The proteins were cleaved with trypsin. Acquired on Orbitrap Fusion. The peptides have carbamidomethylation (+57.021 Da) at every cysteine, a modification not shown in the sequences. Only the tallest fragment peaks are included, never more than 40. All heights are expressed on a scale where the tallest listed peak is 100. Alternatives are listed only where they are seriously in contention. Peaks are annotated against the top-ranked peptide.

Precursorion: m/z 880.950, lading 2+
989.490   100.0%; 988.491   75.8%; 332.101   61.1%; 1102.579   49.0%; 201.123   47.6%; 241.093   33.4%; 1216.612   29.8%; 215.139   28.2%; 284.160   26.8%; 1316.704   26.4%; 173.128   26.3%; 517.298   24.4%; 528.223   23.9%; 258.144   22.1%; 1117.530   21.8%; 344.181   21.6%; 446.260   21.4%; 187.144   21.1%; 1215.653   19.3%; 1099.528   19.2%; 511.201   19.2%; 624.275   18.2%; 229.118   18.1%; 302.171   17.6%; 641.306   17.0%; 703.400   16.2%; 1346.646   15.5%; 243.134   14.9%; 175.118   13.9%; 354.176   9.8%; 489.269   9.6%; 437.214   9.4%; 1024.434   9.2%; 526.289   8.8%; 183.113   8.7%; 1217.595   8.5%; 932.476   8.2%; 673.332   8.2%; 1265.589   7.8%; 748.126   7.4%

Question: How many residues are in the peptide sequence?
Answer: 18 residues long.

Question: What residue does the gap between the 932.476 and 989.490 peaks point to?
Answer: A gap of 57.014 fits glycine (G), residue mass 57.021.

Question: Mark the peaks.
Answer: 446.26: y4 | 517.30: y5 +A | 703.40: y7 +SV | 932.48: y10 +GGD | 989.49: y11 +G | 1102.58: y12 +I | 1215.65: y13 +I | 1316.70: y14 +T | 332.10: b3 +NGC | 258.14: y2-H2O | 528.22: b5-H2O | 641.31: b6-H2O | 187.14: int IT-CO | 215.14: int IT | 229.12: int VE

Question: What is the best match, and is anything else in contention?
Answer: NGCITIIGGGDSVAAVEK [0.99]
Probably mixed in: TVTLEVEPSDSIENVK/2 at m/z 880.45, with 201.12: b2 | 302.17: b3 | 489.27: y4 | 988.49: y9 | 1117.53: y10 | 1216.61: y11